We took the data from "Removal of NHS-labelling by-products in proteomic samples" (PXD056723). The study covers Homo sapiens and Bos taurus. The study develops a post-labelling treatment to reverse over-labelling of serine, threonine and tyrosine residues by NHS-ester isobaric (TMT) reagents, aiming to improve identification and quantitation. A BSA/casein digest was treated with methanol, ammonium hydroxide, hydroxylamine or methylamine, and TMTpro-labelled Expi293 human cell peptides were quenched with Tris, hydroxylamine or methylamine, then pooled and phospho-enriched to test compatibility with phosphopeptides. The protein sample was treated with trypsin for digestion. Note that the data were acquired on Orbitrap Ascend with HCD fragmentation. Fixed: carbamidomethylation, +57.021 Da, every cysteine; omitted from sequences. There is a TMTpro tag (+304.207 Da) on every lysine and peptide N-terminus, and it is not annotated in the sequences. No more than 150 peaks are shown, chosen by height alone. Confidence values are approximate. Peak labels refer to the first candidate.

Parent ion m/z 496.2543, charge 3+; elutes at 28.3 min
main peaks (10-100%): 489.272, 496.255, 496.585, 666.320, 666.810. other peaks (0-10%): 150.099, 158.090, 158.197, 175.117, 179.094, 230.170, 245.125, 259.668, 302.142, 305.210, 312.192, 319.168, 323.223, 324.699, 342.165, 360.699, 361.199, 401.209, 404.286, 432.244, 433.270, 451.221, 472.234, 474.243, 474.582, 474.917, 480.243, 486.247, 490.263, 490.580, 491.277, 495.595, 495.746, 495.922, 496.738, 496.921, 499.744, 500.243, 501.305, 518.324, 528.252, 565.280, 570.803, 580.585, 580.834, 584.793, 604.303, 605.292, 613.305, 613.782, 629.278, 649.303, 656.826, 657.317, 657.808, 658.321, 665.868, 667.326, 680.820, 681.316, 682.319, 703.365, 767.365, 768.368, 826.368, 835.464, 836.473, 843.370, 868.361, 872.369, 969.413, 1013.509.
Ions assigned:
- p^3, 496.255
- p^3+i, 496.585
- y5, 489.272
- b4^2, 360.699
- b6^2, 499.744
- y7, 767.365
- y1, 175.117
- p^3+2i, 496.921
- b6^2+i, 500.243
- y6, 604.303
- y1-17, 158.090
- b9^2, 613.305
- p-17^3, 490.580
- b4^2+i, 361.199
- b4-17, 703.365
- y7+i, 768.368
- b7^2, 528.252
- b10^2, 656.826
- y3, 319.168
- b2, 518.324
- y3-17, 302.142
- b2^2, 259.668
- b8^2, 584.793
- y9, 969.413
- intact tag, 305.210
- b2-17, 501.305
- y2-17, 245.125
Shortlist: {"GRSDYDGIGSR": "99%"}
Bond coverage: 8 of 10
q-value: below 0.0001
Source protein: ATP-dependent RNA helicase DDX3X (DDX3X, O00571)
Position in protein: 100-110
Residues the ladder does not order: G1-R2, S3-D4